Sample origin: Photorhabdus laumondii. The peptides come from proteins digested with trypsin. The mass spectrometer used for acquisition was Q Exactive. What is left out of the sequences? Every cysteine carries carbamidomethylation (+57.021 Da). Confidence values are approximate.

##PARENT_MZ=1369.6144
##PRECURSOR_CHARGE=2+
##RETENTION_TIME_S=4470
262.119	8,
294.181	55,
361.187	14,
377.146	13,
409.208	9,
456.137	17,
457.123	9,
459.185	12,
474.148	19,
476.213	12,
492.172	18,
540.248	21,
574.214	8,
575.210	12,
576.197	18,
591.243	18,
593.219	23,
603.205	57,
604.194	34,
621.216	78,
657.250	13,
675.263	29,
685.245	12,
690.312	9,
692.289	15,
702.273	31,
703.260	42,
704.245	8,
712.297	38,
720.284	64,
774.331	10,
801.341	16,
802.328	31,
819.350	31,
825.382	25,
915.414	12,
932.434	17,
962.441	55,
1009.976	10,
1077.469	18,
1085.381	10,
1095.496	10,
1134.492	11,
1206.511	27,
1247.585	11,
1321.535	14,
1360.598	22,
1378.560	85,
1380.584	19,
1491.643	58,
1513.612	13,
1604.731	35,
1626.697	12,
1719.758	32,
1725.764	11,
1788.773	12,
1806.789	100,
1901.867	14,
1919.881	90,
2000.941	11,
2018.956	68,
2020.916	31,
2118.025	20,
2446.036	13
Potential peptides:
* EDDNFVVLSDILGDEDHLGDMDFK, probability 99%
Molecular formula: C118H176N28O45S
Intensity explained: 84%
Source protein: Polyribonucleotide nucleotidyltransferase (pnp, Q7MYZ0)
Neutral mass: 2737.214 Da
Order not shown by the fragments: E1-N4, G19-D20, F23-K24
Annotation: [(294.181, "y2"), (409.208, "y3"), (540.248, "y4"), (712.297, "y6"), (825.382, "y7"), (962.441, "y8"), (1077.469, "y9"), (1206.511, "y10"), (1321.535, "y11"), (1378.560, "y12"), (1491.643, "y13"), (1604.731, "y14"), (1719.758, "y15"), (1806.789, "y16"), (1919.881, "y17"), (2018.956, "y18"), (1009.976, "y18^2"), (2118.025, "y19"), (474.148, "b4"), (621.216, "b5"), (720.284, "b6"), (819.350, "b7"), (932.434, "b8"), (1134.492, "b10"), (1247.585, "b11"), (1788.773, "y16-H2O"), (1901.867, "y17-H2O"), (2000.941, "y18-H2O"), (456.137, "b4-H2O"), (457.123, "b4-NH3"), (603.205, "b5-H2O"), (604.194, "b5-NH3"), (702.273, "b6-H2O"), (703.260, "b6-NH3"), (801.341, "b7-H2O"), (802.328, "b7-NH3"), (915.414, "b8-NH3"), (593.219, "a5"), (692.289, "a6"), (1360.598, "p-H2O^2"), (262.119, "int. NF"), (361.187, "int. NFV"), (377.146, "int. DNF"), (476.213, "int. DNFV"), (492.172, "int. DDNF")]